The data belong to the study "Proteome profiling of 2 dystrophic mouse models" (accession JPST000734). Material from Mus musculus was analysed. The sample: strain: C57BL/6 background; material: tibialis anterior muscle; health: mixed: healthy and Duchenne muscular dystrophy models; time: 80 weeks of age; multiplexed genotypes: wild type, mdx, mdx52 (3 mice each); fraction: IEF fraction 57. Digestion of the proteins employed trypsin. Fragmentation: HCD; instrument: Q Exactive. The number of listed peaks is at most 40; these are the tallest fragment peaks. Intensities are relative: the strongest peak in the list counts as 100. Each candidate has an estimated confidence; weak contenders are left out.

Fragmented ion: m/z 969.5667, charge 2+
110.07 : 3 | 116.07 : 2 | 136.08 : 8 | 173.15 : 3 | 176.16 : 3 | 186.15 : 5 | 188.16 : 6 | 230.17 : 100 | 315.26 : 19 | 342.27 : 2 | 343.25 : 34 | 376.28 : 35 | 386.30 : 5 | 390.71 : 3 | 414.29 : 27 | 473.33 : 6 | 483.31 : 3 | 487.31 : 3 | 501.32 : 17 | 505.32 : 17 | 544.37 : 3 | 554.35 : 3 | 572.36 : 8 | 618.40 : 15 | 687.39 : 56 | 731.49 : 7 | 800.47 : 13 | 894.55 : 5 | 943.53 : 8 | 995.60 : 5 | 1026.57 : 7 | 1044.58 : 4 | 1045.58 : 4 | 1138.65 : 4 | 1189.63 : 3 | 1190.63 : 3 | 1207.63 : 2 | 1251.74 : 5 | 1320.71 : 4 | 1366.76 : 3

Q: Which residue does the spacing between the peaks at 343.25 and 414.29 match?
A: The spacing of 71.04 matches alanine (A), whose residue mass is 71.04.

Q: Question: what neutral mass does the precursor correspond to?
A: 1937.119 Da [(m/z − 1.00728) × 2].

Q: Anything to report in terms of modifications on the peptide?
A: Yes. To report: a TMT 6/10/11-plex tag on the N-terminus, methylation on E7 and a TMT 6/10/11-plex tag on K13.

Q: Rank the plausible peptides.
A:
  [TMT6plex]-LASADIE[Methyl]TYLLEK[TMT6plex]: 90%

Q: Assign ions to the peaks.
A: 376.28 [y1], 505.32 [y2], 618.40 [y3], 731.49 [y4], 894.55 [y5], 995.60 [y6], 1138.65 [y7], 1251.74 [y8], 1366.76 [y9], 343.25 [b1], 414.29 [b2], 501.32 [b3], 572.36 [b4], 687.39 [b5], 800.47 [b6], 943.53 [b7], 1044.58 [b8], 1207.63 [b9], 1320.71 [b10], 487.31 [y2-H2O], 483.31 [b3-H2O], 554.35 [b4-H2O], 1026.57 [b8-H2O], 1189.63 [b9-H2O], 315.26 [a1], 386.30 [a2], 473.33 [a3], 544.37 [a4], 136.08 [Y immonium], 230.17 [cleaved tag], 1045.58 [b8+i], 1190.63 [b9-H2O+i]